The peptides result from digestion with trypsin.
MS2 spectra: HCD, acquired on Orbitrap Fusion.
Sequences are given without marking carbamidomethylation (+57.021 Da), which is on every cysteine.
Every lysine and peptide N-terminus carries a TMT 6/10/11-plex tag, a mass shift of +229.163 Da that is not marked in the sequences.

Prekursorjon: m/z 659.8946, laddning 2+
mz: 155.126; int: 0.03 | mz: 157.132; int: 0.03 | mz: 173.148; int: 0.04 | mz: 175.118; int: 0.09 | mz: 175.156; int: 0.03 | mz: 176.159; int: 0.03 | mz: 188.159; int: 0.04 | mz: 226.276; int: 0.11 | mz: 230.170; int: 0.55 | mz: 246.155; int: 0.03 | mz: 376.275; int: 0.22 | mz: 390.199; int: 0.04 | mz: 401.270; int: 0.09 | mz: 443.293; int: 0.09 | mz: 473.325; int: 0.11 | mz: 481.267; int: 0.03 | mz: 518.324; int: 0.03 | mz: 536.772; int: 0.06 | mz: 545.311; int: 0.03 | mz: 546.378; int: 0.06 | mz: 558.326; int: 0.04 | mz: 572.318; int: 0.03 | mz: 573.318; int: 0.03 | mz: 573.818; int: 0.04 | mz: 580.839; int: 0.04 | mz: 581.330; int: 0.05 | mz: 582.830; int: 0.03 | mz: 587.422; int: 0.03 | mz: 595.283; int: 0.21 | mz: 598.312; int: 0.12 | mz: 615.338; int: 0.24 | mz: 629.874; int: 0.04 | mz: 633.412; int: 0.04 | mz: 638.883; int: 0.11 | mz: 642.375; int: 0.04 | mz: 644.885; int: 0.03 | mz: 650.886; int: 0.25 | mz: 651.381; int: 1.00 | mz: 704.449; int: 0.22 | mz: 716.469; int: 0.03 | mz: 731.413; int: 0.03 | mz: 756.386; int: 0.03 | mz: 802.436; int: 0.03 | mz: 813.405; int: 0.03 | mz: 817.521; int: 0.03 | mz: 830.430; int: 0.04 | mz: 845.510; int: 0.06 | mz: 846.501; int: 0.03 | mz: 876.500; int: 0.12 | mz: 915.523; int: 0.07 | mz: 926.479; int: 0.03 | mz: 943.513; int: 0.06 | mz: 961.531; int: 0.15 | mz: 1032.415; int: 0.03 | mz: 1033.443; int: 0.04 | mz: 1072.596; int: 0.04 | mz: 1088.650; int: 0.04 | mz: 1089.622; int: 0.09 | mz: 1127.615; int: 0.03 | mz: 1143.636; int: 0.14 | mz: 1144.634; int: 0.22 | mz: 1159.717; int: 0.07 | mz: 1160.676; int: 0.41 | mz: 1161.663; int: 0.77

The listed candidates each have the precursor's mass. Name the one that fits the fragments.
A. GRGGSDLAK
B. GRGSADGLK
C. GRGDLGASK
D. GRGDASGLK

D, sequence GRGDASGLK. A count of matched b and y ions gives 4 for A, 6 for B, 6 for C and 9 for D.

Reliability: 99%
Labelled peaks:
230.170  cleaved tag
376.275  y1
443.293  b2
546.378  y3
598.312  b4-17
615.338  b4
633.412  y4
650.886  p-18^2
651.381  p-17^2
704.449  y5
756.386  b6-17
802.436  a7
813.405  b7-17
830.430  b7
876.500  y7
915.523  a8
926.479  b8-17
943.513  b8